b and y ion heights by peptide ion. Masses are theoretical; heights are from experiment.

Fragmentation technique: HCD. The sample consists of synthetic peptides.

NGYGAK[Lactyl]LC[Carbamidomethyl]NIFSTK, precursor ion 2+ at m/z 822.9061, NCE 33
147.113 53 y(1)
172.072 100 b(2)
248.160 30 y(2)
335.135 93 b(3)
335.193 68 y(3)
392.156 14 b(4)
482.261 81 y(4)
595.345 27 y(5)
709.388 36 y(6)
776.394 52 b(7)
869.419 12 y(7)
1310.677 36 y(11)

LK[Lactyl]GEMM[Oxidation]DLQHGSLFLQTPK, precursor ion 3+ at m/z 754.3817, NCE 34
147.113 21 y(1)
244.166 100 y(2)
314.207 44 b(2)
345.213 30 y(3)
371.229 13 b(3)
473.272 8 y(4)
564.314 7 y(10)++
586.356 11 y(5)
684.885 7 y(12)++
708.318 3 b(12)++
733.424 9 y(6)
742.399 9 y(13)++
815.917 6 y(14)++
838.395 49 b(14)++
846.508 5 y(7)
881.437 10 y(15)++
893.374 7 b(7)
933.540 9 y(8)
945.958 5 y(16)++
974.469 50 y(17)++
990.562 38 y(9)
1074.527 11 y(18)++
1127.621 41 y(10)
1134.517 5 b(9)
1255.679 10 y(11)
1368.763 5 y(12)
1483.790 4 y(13)

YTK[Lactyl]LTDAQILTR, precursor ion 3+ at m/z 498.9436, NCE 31
175.119 66 y(1)
251.671 5 y(4)++
265.118 4 b(2)
276.167 32 y(2)
289.663 1 b(4)++
315.700 1 y(5)++
389.251 100 y(3)
397.700 4 b(6)++
433.219 3 b(7)++
465.234 24 b(3)
502.335 61 y(4)
578.318 17 b(4)
630.393 20 y(5)
679.366 3 b(5)
701.430 5 y(6)
794.393 15 b(6)
816.457 4 y(7)
865.430 7 b(7)
917.505 2 y(8)
993.489 1 b(8)

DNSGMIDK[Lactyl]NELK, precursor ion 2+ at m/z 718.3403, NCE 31
147.113 24 y(1)
230.077 71 b(2)
260.197 20 y(2)
317.109 13 b(3)
374.131 20 b(4)
389.239 6 y(3)
409.716 1 y(6)++
466.258 3 y(7)++
503.282 22 y(4)
505.171 12 b(5)
531.779 3 y(8)++
560.289 1 y(9)++
618.255 2 b(6)
703.398 35 y(5)
733.282 1 b(7)
818.425 100 y(6)
931.509 89 y(7)
933.398 1 b(8)
1062.550 24 y(8)
1119.571 44 y(9)
1176.484 1 b(10)
1206.604 26 y(10)
1289.568 1 b(11)

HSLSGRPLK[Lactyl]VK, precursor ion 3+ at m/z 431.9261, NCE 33
147.113 72 y(1)
225.098 91 b(2)
246.181 32 y(2)
319.672 21 b(6)++
328.721 11 y(5)++
338.182 9 b(3)
424.741 22 b(8)++
425.214 4 b(4)
435.282 3 y(7)++
446.297 27 y(3)
478.798 27 y(8)++
524.799 34 b(9)++
535.340 42 y(9)++
559.381 6 y(4)
574.333 7 b(10)++
578.856 100 y(10)++
638.337 3 b(6)
656.434 37 y(5)
848.474 6 b(8)
869.557 11 y(7)
956.589 63 y(8)
1048.590 11 b(9)

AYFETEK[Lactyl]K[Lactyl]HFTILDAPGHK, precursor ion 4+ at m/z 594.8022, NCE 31
147.113 42 y(1)
219.627 9 y(4)++
235.108 79 b(2)
255.145 16 y(5)++
284.172 14 y(2)
312.659 1 y(6)++
341.193 8 y(3)
369.201 23 y(7)++
381.185 3 b(8)+++
382.176 12 b(3)
425.743 7 y(8)++
438.246 96 y(4)
471.216 1 b(7)++
509.283 100 y(5)
509.577 2 b(11)+++
511.219 4 b(4)
584.966 2 b(13)+++
588.981 2 y(14)+++
612.266 2 b(5)
618.330 15 y(11)++
622.663 3 y(15)+++
624.310 74 y(6)
679.339 3 b(16)+++
714.700 2 y(17)+++
718.388 22 y(12)++
737.394 48 y(7)
741.309 1 b(6)
763.862 3 b(11)++
818.446 15 y(13)++
850.478 12 y(8)
882.968 15 y(14)++
933.491 73 y(15)++
941.425 2 b(7)
951.526 15 y(9)
969.978 3 b(15)++
998.013 16 y(16)++
1071.547 3 y(17)++
1098.594 4 y(10)
1235.653 11 y(11)
1425.668 1 b(10)
1435.769 1 y(12)

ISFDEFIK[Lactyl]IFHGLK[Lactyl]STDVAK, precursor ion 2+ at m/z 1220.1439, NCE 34
147.113 40 y(1)
201.123 31 b(2)
218.150 63 y(2)
317.218 44 y(3)
348.192 7 b(3)
432.245 22 y(4)
463.219 28 b(4)
533.293 22 y(5)
592.261 26 b(5)
620.325 48 y(6)
739.330 62 b(6)
794.441 6 y(13)++
820.441 43 y(7)
850.983 5 y(14)++
852.414 20 b(7)
924.517 7 y(15)++
933.525 10 y(8)
989.038 6 y(16)++
990.547 100 y(9)
1046.552 10 y(17)++
1052.530 21 b(8)
1127.605 83 y(10)
1165.614 10 b(9)
1274.674 96 y(11)
1387.758 54 y(12)
1449.741 6 b(11)
1506.763 12 b(12)
1587.874 68 y(13)
1619.847 14 b(13)
1700.958 25 y(14)
1819.963 9 b(14)
1848.027 9 y(15)

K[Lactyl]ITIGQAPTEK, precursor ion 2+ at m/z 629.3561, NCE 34
147.113 6 y(1)
276.155 6 y(2)
314.207 23 b(2)
377.203 5 y(3)
415.255 32 b(3)
474.256 76 y(4)
528.339 1 b(4)
545.293 25 y(5)
585.361 1 b(5)
673.352 4 y(6)
713.419 1 b(6)
730.373 60 y(7)
784.456 1 b(7)
843.457 27 y(8)
944.505 100 y(9)
1057.589 11 y(10)

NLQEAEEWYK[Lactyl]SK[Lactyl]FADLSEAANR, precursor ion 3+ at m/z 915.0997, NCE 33
175.119 16 y(1)
228.134 13 b(2)
289.162 16 y(2)
356.193 20 b(3)
360.199 18 y(3)
380.701 1 y(7)++
431.236 36 y(4)
485.235 14 b(4)
556.273 8 b(5)
560.279 27 y(5)
647.311 80 y(6)
685.315 9 b(6)
760.395 63 y(7)
790.899 1 y(13)++
814.358 15 b(7)
875.422 77 y(8)
946.459 88 y(9)
1000.437 17 b(8)
1093.527 100 y(10)
1094.513 60 y(17)++
1163.500 15 b(9)
1293.643 19 y(11)
1363.616 11 b(10)
1380.675 49 y(12)
1450.649 3 b(11)
1580.792 10 y(13)
1743.855 3 y(14)

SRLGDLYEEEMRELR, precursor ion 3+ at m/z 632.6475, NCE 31
175.119 49 y(1)
244.140 16 b(2)
287.177 6 y(4)++
288.203 100 y(2)
352.697 45 y(5)++
403.214 3 b(7)++
414.246 3 b(4)
417.219 17 y(6)++
417.246 6 y(3)
467.735 1 b(8)++
481.740 21 y(7)++
529.273 60 b(5)
532.256 4 b(9)++
546.261 6 y(8)++
573.347 1 y(4)
627.793 2 y(9)++
642.357 32 b(6)
684.335 53 y(10)++
704.387 1 y(5)
740.348 10 b(12)++
741.848 3 y(11)++
770.359 15 y(12)++
804.870 66 b(13)++
826.901 23 y(13)++
861.412 7 b(14)++
904.952 1 y(14)++
934.463 22 b(8)
962.472 3 y(7)
1063.505 5 b(9)
1091.515 1 y(8)
1192.548 13 b(10)
1323.589 1 b(11)

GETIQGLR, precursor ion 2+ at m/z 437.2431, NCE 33
175.119 31 y(1)
187.071 40 b(2)
288.119 15 b(3)
288.203 10 y(2)
293.687 2 y(5)++
345.224 41 y(3)
473.283 100 y(4)
586.367 40 y(5)
687.415 64 y(6)